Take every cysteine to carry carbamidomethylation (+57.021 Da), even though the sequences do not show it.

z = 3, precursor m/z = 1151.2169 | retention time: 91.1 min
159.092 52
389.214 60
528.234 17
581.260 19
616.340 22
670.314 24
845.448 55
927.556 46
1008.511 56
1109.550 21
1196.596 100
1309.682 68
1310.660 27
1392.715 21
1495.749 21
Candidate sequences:
1) TPEEAAALGLNSGVDLNCGSWLSTYTQGAVNQK (90%)
Mods: only the fixed ones; Calculated monoisotopic mass: 3450.6362 Da; Mass error: -2.1 ppm; Order not fixed by the main ion series: T1-A5, L8-V14, D15-S20, T26-Q27, G28-V30, N31-K33
Labelled peaks:
159.092 52 immonium W
389.214 60 y3+
528.234 17 b5+
581.260 19 b6-H2O+
616.340 22 y6+
670.314 24 b7+
845.448 55 y8+
927.556 46 unassigned
1008.511 56 y9+
1109.550 21 y10+
1196.596 100 y11+
1309.682 68 y12+
1310.660 27 b14+
1392.715 21 unassigned
1495.749 21 y13+

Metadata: The sample originates from Solanum lycopersicum. Experimental condition: strain: Micro-Tom; material: stamens from 10 mm floral buds. Digestion of the proteins employed trypsin. Acquired on Q Exactive.